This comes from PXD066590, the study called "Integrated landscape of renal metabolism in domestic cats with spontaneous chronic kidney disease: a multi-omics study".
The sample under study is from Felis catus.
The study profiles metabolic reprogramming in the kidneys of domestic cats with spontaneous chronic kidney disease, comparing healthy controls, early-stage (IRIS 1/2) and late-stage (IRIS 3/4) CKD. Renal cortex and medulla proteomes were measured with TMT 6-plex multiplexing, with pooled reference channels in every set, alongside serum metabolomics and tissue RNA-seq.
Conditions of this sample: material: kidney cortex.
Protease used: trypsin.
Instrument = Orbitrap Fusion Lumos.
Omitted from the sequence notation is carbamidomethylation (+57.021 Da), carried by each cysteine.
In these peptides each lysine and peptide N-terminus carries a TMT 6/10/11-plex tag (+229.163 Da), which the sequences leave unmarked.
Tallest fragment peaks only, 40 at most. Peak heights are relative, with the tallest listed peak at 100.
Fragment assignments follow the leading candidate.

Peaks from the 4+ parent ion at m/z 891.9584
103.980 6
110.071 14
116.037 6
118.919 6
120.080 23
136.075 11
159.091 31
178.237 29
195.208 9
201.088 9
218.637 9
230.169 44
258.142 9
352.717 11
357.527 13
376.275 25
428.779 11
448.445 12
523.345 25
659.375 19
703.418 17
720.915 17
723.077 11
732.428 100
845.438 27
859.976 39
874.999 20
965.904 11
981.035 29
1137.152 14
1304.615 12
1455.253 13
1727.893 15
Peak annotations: 376.275 (y1 +K), 523.345 (y2 +F), 732.428 (y8++), 874.999 (y11++ +GID), 981.035 (y13++ +PD), 659.375 (b4), 845.438 (b6 +GE), 258.142 (internal-GSI), 120.080 (imm(F)), 159.091 (imm(W)), 230.169 (whole tag)
Best candidate: CIGVGESDGSIWNPDGIDPKELEDFK, probability 0.90
Molecular formula: C149[13C]12H249N34[15N]3O51S; Mass error: -0.5 ppm; Share of listed intensity explained: 55%; Bond coverage: 7 of 25; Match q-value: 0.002; Source protein: Glutamate dehydrogenase 1, mitochondrial (GLUD1, A0ABI7WMV6); Protein positions: 334-359; Measured neutral mass: 3563.804 Da; Order not shown by the fragments: C1-V4, G5-E6, S7-N13, P14-D15, G16-D18, P19-D24